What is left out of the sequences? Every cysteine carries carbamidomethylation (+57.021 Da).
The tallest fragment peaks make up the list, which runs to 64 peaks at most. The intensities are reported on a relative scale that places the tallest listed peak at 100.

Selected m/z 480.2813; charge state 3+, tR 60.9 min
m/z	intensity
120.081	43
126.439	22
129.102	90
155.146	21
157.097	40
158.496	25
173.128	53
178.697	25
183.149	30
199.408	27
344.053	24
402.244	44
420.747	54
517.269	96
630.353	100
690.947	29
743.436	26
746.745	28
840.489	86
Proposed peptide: GVISIEPLLDNLR [firm, 99%]
PTMs: none
Mass error: +2.0 ppm
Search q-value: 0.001
Protein match: RNA-directed RNA polymerase (ego-1, G5EBQ3)
Position in protein: 710-722
Precursor neutral mass: 1437.822 Da
Order not fixed by the main ion series: G1-V2, I3-E6, N11-R13
Peak annotations:
120.081	43	none
126.439	22	none
129.102	90	a2
155.146	21	none
157.097	40	b2
158.496	25	none
173.128	53	none
178.697	25	none
183.149	30	none
199.408	27	none
344.053	24	none
402.244	44	y3
420.747	54	y7^2
517.269	96	y4
630.353	100	y5
690.947	29	none
743.436	26	y6
746.745	28	none
840.489	86	y7

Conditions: Taxon: Caenorhabditis elegans. Conditions of this sample: material: embryos; treatment: heat stress (26 °C); extract: GFP-Trap immunoprecipitation. Cleaved with trypsin. Tandem mass spectra were obtained on Orbitrap Exploris 480 by means of HCD fragmentation.